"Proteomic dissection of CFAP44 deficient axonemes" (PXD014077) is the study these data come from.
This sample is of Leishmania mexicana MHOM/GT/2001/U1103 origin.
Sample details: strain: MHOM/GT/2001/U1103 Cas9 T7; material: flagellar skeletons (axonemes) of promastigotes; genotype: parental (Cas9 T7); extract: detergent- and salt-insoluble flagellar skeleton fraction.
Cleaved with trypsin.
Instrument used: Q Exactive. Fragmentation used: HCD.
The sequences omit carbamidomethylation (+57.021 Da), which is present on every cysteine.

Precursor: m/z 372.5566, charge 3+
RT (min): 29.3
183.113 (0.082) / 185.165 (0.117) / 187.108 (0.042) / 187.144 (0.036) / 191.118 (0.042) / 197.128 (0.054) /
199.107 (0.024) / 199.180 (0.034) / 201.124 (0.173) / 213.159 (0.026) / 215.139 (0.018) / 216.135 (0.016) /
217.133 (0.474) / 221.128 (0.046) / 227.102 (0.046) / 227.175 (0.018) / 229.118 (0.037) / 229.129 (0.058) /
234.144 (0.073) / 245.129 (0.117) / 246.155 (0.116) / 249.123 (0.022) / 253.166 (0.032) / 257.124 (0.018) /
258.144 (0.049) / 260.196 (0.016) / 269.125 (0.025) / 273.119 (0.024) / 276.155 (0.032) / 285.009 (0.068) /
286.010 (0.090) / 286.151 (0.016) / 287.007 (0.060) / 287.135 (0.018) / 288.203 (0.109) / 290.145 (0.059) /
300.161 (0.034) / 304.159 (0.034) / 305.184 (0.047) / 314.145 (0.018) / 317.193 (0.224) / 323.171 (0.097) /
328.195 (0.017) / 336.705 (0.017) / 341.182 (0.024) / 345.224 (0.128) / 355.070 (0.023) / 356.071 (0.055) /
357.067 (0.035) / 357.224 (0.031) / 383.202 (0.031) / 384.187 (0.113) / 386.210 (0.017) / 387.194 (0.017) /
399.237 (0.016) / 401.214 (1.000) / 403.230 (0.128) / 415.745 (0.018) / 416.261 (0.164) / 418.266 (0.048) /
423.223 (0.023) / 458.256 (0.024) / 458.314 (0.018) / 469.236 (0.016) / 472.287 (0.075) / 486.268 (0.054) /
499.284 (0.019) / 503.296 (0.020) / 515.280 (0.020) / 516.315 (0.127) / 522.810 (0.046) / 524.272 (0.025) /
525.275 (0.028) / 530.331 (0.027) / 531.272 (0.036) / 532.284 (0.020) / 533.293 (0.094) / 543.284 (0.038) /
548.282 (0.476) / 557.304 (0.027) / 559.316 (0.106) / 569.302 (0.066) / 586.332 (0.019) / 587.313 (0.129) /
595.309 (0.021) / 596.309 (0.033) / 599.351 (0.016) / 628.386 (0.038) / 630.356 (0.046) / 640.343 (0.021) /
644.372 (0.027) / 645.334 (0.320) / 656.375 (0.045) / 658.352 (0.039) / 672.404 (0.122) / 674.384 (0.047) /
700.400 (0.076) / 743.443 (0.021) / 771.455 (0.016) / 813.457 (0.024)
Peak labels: y(2)-NH3 229.13, y(2) 246.16, y(3)-NH3 328.20, y(3) 345.22, y(7)^2 415.75, y(8)^2 472.29, y(9)^2 522.81, b(5) 557.30, a(6) 630.36, b(6)-H2O 640.34, y(6)-H2O 656.38, b(6) 658.35, y(6) 674.38, y(7)-NH3 813.46
Call: ATIRDTLVAR (about even); or SLRETLVAAR (less likely)
The evidence is split between these peptides.